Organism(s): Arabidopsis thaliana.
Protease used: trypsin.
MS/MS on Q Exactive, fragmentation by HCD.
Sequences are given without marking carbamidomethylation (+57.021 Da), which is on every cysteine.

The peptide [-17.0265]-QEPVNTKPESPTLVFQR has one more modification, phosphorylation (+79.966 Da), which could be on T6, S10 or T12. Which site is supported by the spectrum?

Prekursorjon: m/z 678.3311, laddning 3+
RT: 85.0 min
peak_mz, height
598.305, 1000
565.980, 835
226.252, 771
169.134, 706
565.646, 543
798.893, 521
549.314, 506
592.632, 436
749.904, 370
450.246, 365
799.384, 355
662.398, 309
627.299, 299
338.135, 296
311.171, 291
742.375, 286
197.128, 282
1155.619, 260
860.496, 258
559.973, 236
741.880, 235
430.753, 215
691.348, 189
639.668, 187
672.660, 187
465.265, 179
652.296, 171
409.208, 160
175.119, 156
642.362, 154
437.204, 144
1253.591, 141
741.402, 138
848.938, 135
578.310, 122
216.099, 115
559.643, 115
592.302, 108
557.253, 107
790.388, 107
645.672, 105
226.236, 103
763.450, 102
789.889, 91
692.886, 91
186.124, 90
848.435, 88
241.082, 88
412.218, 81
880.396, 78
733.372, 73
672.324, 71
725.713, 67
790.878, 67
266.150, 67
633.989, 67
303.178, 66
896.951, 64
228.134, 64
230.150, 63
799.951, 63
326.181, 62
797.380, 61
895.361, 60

Ion evidence (y7²⁺ at 430.753, y6 at 763.450 and y7 at 860.496) fits S10, not T12. The ions y10²⁺ at 627.299, b6 at 652.296 and y11²⁺ at 691.348 fit S10 and not T6. The answer is S10, corresponding to [-17.0265]-QEPVNTKPES[+79.9663]PTLVFQR.

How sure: firm, 99%
Peak identities: 169.134 internal PV-CO; 175.119 y1; 197.128 internal PV; 216.099 internal NT; 230.150 internal TK; 241.082 b2; 303.178 y2; 311.171 internal PVN; 338.135 b3; 409.208 a4; 412.218 internal PVNT; 430.753 y7²⁺; 437.204 b4; 450.246 y3; 465.265 y8-H3PO4²⁺; 549.314 y4; 578.310 y10-H3PO4²⁺; 598.305 y15³⁺; 627.299 y10²⁺; 642.362 y11-H3PO4²⁺; 645.672 parent-H3PO4³⁺; 652.296 b6; 662.398 y5; 672.324 parent-H2O³⁺; 672.660 parent-NH3³⁺; 691.348 y11²⁺; 692.886 y12-H3PO4²⁺; 749.904 y13-H3PO4²⁺; 763.450 y6; 789.889 y13-H2O²⁺; 790.388 y13-H2O²⁺ 13C; 798.893 y13²⁺; 848.435 y14²⁺; 848.938 y14²⁺ 13C; 860.496 y7; 896.951 y15²⁺; 1155.619 y10-H3PO4; 1253.591 y10